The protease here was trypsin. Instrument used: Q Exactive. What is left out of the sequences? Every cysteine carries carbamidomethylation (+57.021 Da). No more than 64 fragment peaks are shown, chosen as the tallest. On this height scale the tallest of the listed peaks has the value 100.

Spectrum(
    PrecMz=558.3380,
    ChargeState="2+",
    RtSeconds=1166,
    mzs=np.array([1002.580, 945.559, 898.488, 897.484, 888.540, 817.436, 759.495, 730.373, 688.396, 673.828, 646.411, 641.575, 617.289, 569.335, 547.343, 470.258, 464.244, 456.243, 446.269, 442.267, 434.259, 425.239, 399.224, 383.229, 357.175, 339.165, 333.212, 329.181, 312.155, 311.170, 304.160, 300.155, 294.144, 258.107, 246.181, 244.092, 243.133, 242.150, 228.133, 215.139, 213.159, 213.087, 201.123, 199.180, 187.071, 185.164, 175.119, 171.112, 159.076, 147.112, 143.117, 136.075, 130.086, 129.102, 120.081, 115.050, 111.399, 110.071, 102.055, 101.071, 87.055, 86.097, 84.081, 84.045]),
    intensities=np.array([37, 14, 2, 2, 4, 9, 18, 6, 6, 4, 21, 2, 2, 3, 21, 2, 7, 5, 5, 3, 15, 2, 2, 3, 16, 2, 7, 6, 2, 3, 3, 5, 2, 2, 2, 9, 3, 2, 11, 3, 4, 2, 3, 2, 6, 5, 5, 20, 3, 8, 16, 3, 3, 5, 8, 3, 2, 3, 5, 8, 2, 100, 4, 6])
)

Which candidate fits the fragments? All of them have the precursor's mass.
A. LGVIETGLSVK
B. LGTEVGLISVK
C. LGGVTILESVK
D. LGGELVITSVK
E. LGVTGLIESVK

Answer: D
b and y ions that find a matching peak: 6 for A, 6 for B, 8 for C, 14 for D and 6 for E.

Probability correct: 0.99
What each peak is:
* 84.045 = immonium E-H2O
* 84.081 = immonium K-NH3
* 86.097 = immonium L/I
* 87.055 = internal GG-CO
* 102.055 = immonium E
* 115.050 = internal GG
* 129.102 = y1-H2O
* 130.086 = y1-NH3
* 143.117 = a2
* 147.112 = y1
* 159.076 = internal GE-CO
* 171.112 = b2
* 185.164 = internal LV-CO
* 187.071 = internal GE
* 213.159 = internal LV
* 215.139 = internal IT
* 228.133 = b3
* 243.133 = internal EL
* 244.092 = internal GGE
* 246.181 = y2
* 300.155 = internal GEL
* 329.181 = a4
* 333.212 = y3
* 339.165 = b4-H2O
* 357.175 = b4
* 399.224 = internal GELV
* 434.259 = y4
* 442.267 = a5
* 470.258 = b5
* 547.343 = y5
* 646.411 = y6
* 759.495 = y7
* 888.540 = y8
* 945.559 = y9
* 1002.580 = y10